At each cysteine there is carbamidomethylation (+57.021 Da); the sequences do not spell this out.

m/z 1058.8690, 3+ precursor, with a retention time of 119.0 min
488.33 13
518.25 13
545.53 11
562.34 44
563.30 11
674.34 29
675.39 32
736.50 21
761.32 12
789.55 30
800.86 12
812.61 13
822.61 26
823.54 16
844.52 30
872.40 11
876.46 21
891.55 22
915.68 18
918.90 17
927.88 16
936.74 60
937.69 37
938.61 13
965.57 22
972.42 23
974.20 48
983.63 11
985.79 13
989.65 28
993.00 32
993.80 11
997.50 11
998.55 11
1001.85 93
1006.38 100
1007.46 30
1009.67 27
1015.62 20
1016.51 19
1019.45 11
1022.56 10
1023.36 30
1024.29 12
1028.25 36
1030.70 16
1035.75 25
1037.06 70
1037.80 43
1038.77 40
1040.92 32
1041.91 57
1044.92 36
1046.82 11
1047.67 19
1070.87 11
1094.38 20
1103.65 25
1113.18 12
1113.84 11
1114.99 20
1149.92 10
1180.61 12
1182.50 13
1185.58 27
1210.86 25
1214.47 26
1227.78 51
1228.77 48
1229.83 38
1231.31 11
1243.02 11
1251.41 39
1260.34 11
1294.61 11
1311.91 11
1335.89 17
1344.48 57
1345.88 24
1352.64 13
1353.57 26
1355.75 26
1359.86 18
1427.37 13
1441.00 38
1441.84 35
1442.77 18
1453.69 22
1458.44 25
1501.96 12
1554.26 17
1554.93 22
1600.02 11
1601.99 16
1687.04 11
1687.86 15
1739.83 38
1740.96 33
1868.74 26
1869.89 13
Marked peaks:
488.33,y(4)
674.34,y(6) +AD
789.55,y(7) +D
876.46,y(8) +S
989.65,y(9) +L
1103.65,y(10) +N
974.20,y(17)++
1182.50,y(21)++
1260.34,y(22)++ +R
812.61,b(7)
1113.84,b(10) +TSL
736.50,b(13)++ +DKD
800.86,b(14)++ +E
915.68,b(16)++ +TQ
1251.41,b(22)++
1344.48,b(24)++ +AD
1214.47,y(11)-NH3
983.63,b(9)-NH3
1453.69,y(26)++ or b(13)-H2O
Top hit: [+43.0058]-ILSTVVRTSLDKDETQNQNLSDADINNK (75%) or something else (25%)
Measured neutral mass: 3173.585 Da

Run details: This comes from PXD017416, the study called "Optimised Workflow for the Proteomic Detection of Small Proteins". Species of origin: Bacillus subtilis subsp. subtilis str. 168. The sample: strain: 168 trp+; material: cells; extract: Lys-C digest; method: LTQ Orbitrap Elite, CID. How were the ions fragmented? By CID. Fragment m/z values are accurate only to about 0.5.